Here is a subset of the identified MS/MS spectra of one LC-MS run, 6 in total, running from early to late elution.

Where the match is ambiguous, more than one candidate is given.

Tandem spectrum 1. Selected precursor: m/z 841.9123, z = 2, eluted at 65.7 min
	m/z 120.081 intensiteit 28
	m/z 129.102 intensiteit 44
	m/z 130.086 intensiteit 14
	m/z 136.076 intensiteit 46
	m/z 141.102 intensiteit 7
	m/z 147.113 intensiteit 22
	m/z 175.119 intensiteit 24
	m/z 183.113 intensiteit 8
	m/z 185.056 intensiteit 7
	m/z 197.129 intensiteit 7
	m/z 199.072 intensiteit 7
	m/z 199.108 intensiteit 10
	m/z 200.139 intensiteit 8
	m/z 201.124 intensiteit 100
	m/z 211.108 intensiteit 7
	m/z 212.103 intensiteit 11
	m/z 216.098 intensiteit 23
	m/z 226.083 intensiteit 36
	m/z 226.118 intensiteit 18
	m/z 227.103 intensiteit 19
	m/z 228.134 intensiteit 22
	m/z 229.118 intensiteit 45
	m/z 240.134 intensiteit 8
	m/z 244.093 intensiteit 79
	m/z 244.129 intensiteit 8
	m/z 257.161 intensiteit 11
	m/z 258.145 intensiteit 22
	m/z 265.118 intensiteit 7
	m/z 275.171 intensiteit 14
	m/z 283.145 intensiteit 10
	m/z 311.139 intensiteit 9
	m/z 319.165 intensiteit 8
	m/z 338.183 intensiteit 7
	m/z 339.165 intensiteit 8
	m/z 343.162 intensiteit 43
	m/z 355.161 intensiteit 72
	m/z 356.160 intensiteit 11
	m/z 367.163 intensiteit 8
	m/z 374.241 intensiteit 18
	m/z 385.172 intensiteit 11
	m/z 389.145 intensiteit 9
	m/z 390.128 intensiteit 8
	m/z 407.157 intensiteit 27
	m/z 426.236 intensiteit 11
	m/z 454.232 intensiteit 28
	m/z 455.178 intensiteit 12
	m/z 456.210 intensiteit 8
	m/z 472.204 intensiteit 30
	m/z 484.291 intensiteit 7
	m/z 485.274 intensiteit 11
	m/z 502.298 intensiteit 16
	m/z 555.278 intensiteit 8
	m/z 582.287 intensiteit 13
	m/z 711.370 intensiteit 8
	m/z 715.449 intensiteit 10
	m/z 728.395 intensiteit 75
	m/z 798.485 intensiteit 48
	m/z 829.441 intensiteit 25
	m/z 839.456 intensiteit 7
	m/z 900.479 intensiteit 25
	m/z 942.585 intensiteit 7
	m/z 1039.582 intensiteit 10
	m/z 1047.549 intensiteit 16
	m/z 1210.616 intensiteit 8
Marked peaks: 120.08 imm. F, 129.10 y1-H2O, 130.09 y1-NH3, 136.08 imm. Y, 147.11 y1, 199.11 int. TP, 200.14 int. IN-CO, 201.12 a2, 211.11 b2-H2O, 216.10 int. NE-CO, 226.08 int. NE-H2O, 227.10 int. PE, 228.13 int. IN, 229.12 b2, 244.09 int. NE, 257.16 y2-H2O, 258.15 y2-NH3, 275.17 y2, 283.15 int. YF-CO, 311.14 int. YF, 343.16 b3, 355.16 int. PEQ, 374.24 y3, 389.15 int. NEY-H2O, 407.16 int. NEY, 454.23 int. PEQV, 455.18 b4-NH3, 456.21 int. TPEQ, 472.20 b4, 484.29 y4-H2O, 485.27 y4-NH3, 502.30 y4, 582.29 int. PEQVQ, 711.37 y6-NH3, 728.40 y6, 829.44 y7, 900.48 y8, 1047.55 y9, 1210.62 y10
Assignment: DINEYFATPEQVQK as its M+1 isotope [very high, 99%]
Share of listed intensity explained: 79%
Organism: Treponema denticola
Measured neutral mass: 1681.810 Da (M+1 peak)

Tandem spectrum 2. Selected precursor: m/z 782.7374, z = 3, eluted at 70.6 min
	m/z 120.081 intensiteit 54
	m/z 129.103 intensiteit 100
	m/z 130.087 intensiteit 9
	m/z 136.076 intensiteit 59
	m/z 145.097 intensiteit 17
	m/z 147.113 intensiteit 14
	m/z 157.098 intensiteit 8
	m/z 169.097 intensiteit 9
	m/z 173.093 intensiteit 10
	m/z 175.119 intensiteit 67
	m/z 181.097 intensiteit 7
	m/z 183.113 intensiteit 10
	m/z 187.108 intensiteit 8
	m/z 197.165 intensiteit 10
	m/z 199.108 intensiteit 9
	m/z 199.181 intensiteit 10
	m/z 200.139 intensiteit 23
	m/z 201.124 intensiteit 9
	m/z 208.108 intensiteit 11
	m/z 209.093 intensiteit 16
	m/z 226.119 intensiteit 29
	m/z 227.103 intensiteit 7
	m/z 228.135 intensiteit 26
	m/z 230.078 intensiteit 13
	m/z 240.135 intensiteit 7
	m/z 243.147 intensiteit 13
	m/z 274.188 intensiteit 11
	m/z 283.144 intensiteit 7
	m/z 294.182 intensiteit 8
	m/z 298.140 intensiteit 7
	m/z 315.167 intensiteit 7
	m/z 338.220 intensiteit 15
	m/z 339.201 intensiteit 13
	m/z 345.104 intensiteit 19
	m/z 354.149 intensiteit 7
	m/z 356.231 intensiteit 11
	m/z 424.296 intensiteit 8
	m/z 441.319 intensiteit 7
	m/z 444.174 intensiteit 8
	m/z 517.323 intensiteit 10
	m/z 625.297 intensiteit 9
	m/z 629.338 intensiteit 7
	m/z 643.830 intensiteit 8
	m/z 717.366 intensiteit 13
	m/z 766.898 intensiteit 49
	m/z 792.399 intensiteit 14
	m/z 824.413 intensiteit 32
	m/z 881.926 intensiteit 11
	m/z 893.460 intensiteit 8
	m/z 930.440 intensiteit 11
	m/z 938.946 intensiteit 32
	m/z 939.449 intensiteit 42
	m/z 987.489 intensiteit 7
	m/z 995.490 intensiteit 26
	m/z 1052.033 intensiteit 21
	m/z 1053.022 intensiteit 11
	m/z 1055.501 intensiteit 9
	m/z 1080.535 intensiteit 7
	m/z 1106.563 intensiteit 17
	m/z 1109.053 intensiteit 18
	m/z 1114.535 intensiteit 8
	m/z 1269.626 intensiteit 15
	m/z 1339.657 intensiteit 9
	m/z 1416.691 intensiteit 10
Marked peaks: 120.08 imm. F, 136.08 imm. Y, 169.10 int. SV-H2O, 175.12 y1, 187.11 int. SV, 200.14 int. NL-CO, 226.12 b2-NH3, 228.14 int. NL, 230.08 int. ND, 243.15 b2, 315.17 int. SNL, 338.22 b3-H2O, 339.20 b3-NH3, 345.10 int. NDD, 356.23 b3, 444.17 int. NDDV, 517.32 y4, 629.34 y5-NH3, 643.83 y10²⁺, 717.37 y11²⁺, 766.90 y12²⁺, 792.40 y6-NH3, 824.41 y13²⁺, 881.93 y14²⁺, 930.44 y15-NH3²⁺, 938.95 y15²⁺, 939.45 y15²⁺+i, 995.49 y16²⁺, 1052.03 y17²⁺, 1106.56 y9-NH3, 1109.05 y18²⁺, 1269.63 y10-NH3, 1416.69 y11-NH3
Assignment: KNLINDDVFYSNLYESVRR as its M+1 isotope [very high, 99%]
Share of listed intensity explained: 66%
Organism: Treponema denticola
Measured neutral mass: 2345.190 Da (M+1 peak)

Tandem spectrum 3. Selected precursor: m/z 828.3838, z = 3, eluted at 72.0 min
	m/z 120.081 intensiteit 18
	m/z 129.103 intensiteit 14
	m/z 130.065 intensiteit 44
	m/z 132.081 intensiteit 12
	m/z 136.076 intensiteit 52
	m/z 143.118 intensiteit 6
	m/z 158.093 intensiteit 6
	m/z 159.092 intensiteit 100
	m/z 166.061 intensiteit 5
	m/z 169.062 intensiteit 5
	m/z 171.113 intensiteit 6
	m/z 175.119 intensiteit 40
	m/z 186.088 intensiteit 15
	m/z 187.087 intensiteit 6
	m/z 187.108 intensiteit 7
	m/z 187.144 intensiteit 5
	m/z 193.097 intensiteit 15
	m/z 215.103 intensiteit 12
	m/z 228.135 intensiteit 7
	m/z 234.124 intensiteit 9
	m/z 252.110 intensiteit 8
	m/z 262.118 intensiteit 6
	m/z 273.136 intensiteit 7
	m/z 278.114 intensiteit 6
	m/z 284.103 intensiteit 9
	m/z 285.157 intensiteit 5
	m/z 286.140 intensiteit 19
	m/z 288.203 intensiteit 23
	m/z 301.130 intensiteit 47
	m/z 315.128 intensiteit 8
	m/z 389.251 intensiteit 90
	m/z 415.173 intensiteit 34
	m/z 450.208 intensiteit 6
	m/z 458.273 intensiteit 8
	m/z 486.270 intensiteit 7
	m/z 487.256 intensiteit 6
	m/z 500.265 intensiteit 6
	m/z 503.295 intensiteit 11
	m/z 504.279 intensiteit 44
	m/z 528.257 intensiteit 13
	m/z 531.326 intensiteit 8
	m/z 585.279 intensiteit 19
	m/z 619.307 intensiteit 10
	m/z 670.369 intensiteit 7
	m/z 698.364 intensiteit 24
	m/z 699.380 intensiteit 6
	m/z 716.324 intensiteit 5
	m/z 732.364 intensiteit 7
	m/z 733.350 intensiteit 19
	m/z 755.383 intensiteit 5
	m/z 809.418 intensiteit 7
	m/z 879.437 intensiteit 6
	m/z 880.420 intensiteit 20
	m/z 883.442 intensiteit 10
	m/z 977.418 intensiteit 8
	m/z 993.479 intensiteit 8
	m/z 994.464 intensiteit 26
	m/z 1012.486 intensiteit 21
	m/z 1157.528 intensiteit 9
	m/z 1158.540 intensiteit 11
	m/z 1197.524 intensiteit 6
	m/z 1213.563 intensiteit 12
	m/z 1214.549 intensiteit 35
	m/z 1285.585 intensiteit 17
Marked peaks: 120.08 imm. F, 136.08 imm. Y, 143.12 int. IG-CO, 158.09 y1-NH3, 159.09 imm. W, 171.11 int. IG, 175.12 y1, 186.09 int. GQ, 228.14 int. NI, 234.12 int. NF-CO, 252.11 int. HN, 262.12 int. NF, 273.14 a2, 278.11 int. YN, 285.16 int. NIG, 288.20 y2, 301.13 b2, 315.13 int. GQE, 389.25 y3, 415.17 b3, 486.27 y4-H2O, 487.26 y4-NH3, 500.27 a4, 504.28 y4, 528.26 b4, 585.28 b5, 619.31 y5, 670.37 a6, 698.36 b6, 716.32 y6-NH3, 733.35 y6, 755.38 b7, 880.42 y7, 883.44 b8, 994.46 y8, 1012.49 b9, 1157.53 y9, 1158.54 y9+i, 1197.52 y10-NH3, 1214.55 y10, 1285.59 y11
Assignment: YHNIGIGQEWAGYNFNDN(+0.98)TIR [very high, 98%]
Share of listed intensity explained: 77%
Organism: Treponema denticola
Measured neutral mass: 2482.130 Da

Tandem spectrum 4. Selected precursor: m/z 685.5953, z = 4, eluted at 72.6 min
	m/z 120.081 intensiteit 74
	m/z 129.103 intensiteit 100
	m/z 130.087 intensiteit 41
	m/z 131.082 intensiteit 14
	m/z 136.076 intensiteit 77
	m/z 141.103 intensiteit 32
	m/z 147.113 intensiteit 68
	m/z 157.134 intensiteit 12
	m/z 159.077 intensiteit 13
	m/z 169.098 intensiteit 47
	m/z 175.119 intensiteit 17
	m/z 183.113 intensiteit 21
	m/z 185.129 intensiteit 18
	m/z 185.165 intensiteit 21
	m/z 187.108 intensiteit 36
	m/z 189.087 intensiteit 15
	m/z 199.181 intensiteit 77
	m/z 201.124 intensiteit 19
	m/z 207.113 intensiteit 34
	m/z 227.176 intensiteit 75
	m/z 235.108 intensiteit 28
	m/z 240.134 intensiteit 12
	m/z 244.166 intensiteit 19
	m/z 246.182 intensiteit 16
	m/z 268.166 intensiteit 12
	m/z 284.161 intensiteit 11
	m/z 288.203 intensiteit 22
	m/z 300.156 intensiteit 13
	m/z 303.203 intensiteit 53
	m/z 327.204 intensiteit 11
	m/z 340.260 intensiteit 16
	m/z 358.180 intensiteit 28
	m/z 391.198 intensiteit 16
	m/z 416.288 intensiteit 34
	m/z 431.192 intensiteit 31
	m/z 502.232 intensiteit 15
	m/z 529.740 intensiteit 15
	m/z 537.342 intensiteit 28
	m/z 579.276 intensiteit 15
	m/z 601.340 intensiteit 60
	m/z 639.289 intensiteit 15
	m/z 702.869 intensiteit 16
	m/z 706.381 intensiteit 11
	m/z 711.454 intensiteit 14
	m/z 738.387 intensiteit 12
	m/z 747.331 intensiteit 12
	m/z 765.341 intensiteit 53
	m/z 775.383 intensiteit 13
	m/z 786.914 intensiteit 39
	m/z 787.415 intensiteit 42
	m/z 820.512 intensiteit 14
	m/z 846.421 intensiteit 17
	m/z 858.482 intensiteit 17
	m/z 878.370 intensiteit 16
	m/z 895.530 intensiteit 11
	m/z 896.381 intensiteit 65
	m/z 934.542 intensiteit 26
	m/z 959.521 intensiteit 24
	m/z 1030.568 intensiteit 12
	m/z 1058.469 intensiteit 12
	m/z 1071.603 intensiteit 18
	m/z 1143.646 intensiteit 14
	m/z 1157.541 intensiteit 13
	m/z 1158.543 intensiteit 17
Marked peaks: 120.08 imm. F, 129.10 y1-H2O, 130.09 y1-NH3, 136.08 imm. Y, 147.11 y1, 240.13 int. APA, 246.18 y2, 303.20 y3, 416.29 y4, 431.19 int. PAFD, 502.23 int. PAFDA, 579.28 b5, 639.29 int. PAFDAH, 702.87 y13²⁺, 738.39 y14²⁺, 747.33 b7-H2O, 765.34 b7, 786.91 y15²⁺, 787.42 y15²⁺+i, 878.37 b8-H2O, 896.38 b8, 934.54 y9, 1071.60 y10
Assignment: KYEGTEGMISAPAFDAHNGTFVIGVK [high, 90%]
Share of listed intensity explained: 48%
Organism: Treponema denticola
Measured neutral mass: 2738.352 Da
Specificity: one end was not made by the enzyme

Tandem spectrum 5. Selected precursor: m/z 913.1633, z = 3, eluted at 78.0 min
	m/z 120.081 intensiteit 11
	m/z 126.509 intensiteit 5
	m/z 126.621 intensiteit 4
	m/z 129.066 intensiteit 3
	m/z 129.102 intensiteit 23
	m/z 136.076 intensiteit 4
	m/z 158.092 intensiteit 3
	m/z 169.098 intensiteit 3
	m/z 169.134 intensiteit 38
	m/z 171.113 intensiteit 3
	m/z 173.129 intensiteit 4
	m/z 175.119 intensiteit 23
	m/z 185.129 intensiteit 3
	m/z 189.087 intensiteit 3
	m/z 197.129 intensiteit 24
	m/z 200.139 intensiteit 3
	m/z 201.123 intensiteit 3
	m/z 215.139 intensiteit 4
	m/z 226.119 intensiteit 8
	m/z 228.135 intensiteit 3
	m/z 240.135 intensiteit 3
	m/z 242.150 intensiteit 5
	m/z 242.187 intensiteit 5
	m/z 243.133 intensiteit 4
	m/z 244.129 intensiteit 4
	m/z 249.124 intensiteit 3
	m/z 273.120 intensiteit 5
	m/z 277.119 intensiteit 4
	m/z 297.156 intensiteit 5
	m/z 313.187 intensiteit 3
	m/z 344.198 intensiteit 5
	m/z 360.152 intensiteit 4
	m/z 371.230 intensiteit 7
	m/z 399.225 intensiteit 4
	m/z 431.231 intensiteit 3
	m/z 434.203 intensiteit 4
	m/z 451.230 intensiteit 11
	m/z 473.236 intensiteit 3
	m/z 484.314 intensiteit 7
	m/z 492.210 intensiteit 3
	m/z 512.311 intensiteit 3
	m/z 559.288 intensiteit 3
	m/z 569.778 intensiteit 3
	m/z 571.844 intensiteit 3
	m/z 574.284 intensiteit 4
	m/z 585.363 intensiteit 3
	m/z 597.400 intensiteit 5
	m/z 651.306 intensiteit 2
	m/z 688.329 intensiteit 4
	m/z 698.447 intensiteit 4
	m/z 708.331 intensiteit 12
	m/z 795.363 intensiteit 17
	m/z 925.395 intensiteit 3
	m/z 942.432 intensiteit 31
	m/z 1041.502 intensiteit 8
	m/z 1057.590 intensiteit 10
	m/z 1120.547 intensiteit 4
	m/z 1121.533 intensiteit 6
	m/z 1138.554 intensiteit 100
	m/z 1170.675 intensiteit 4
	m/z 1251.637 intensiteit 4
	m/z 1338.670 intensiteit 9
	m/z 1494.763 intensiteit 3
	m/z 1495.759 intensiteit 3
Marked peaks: 120.08 imm. F, 129.07 int. AG, 158.09 y1-NH3, 169.13 int. PV-CO, 173.13 int. SI-CO, 175.12 y1, 185.13 int. IA, 189.09 int. TS, 197.13 int. PV, 200.14 int. NI-CO, 201.12 int. SI, 215.14 int. LT, 226.12 y3²⁺, 228.14 int. NI, 242.15 int. IAG, 242.19 b2, 243.13 int. EL, 244.13 int. GVS, 249.12 int. EF-CO, 273.12 int. TGN, 277.12 int. EF, 344.20 int. PVF, 360.15 int. STGN, 371.23 b3, 431.23 int. PVFS, 434.20 y3-NH3, 451.23 y3, 484.31 b4, 559.29 int. PVFSGA, 569.78 y10²⁺, 597.40 b5, 651.31 y5, 698.45 b6, 708.33 y6, 795.36 y7, 942.43 y8, 1041.50 y9, 1057.59 b10, 1120.55 y10-H2O, 1121.53 y10-NH3, 1138.55 y10, 1170.68 b11, 1251.64 y11, 1338.67 y12, 1494.76 y14, 1495.76 y14+i
Assignment: IKELLTSTGNIAGVSIPVFSGAEFER as its M+2 isotope [very high, 99%]
Share of listed intensity explained: 84%
Organism: Treponema denticola
Measured neutral mass: 2736.468 Da (M+2 peak)

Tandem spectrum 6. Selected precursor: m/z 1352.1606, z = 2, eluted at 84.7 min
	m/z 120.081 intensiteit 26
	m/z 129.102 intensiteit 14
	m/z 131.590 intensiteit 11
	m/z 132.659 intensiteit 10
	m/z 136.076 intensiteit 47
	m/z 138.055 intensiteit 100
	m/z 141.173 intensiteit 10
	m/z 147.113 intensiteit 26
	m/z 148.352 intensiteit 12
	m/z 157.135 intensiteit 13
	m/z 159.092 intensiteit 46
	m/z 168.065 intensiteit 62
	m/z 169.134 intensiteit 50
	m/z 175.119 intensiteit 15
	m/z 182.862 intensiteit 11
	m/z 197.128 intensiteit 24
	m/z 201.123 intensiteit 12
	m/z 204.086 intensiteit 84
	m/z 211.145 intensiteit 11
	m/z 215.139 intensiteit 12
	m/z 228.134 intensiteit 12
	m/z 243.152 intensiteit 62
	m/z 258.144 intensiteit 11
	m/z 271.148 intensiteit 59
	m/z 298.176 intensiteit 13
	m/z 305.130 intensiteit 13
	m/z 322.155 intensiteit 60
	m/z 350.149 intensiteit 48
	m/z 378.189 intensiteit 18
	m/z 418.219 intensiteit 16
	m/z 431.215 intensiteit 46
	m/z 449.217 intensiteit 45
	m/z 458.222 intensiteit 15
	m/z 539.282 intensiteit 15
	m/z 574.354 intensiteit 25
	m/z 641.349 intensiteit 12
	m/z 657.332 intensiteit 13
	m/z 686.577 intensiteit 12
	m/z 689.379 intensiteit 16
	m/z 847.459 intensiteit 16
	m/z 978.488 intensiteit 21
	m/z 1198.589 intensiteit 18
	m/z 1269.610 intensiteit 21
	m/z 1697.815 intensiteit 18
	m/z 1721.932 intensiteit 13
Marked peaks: 129.10 y1-H2O, 136.08 imm. Y, 147.11 y1, 159.09 imm. W, 228.13 int. GVA, 258.14 int. VSA, 322.16 a2, 350.15 b2, 449.22 b3, 574.35 y5, 689.38 y6, 847.46 y8, 978.49 y9, 1269.61 y12, 1697.82 y18
Assignment: WYVSAADIVGGSGVAAGYMGTDLNSLK as its M+1 isotope [high, 90%]
Share of listed intensity explained: 35%
Organism: Treponema denticola
Measured neutral mass: 2702.307 Da (M+1 peak)

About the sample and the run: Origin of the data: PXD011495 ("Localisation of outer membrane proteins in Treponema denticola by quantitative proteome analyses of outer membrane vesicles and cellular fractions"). Species of origin: Treponema denticola ATCC 35405. Experimental condition: strain: ATCC 35405. The digest was prepared with trypsin. The mass spectrometer used was Q Exactive, with HCD as the fragmentation method.